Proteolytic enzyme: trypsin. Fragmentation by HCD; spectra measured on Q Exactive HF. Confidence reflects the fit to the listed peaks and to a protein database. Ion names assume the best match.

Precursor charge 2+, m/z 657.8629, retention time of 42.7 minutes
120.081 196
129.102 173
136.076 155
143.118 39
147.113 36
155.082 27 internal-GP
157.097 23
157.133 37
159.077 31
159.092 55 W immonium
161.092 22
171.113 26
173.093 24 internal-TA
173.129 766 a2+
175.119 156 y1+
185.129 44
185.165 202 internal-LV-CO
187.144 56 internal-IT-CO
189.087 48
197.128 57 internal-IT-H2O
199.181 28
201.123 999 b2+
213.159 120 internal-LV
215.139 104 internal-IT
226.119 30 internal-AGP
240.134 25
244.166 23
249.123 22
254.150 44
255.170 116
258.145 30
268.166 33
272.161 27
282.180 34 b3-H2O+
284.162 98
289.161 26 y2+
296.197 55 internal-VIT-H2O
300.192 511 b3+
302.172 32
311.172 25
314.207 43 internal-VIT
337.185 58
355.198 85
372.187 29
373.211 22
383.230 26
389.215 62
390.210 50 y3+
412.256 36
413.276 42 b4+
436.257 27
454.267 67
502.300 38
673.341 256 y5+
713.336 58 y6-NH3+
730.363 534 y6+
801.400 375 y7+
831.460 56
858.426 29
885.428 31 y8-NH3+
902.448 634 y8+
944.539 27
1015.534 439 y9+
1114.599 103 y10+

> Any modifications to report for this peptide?
No reportable modification.

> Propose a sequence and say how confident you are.
SLVITAGPWTNR (near certain)

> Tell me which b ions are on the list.
b2, b3 and b4.